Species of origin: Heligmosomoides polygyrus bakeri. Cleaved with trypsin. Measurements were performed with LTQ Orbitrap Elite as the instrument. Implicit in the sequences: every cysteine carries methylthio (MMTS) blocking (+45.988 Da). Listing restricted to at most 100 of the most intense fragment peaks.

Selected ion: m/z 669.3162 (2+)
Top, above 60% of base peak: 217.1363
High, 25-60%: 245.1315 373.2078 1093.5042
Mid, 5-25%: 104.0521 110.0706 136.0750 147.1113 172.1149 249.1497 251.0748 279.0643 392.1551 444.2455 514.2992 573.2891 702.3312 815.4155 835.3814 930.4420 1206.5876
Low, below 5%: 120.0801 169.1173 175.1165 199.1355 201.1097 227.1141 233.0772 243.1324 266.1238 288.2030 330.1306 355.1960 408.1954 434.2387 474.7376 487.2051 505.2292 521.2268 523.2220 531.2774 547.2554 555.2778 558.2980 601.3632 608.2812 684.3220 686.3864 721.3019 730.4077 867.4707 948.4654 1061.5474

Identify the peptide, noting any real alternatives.
MLYDLEEAPEK
Confidence in the match: 99%

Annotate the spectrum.
a2 at 217.1363 | y9 at 1093.5042 | b2 at 245.1315 | y3 at 373.2078 | y8 at 930.4420 | Y immonium at 136.0750 | y7 at 815.4155 | y4 at 444.2455 | y6 at 702.3312 | M immonium at 104.0521 | y5 at 573.2891 | y10 at 1206.5876 | y1 at 147.1113 | b4 at 523.2220 | b3 at 408.1954 | y3-H2O at 355.1960 | y9^2 at 547.2554 | int LE at 243.1324 | y6-H2O at 684.3220 | int YDLE at 521.2268 | int DLEE at 487.2051 | y5-H2O at 555.2778 | int EEA at 330.1306

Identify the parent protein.
Aspartate aminotransferase (HPBE_LOCUS6469, A0A183FI07), residues 166 to 176.

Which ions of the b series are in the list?
b2, b3 and b4.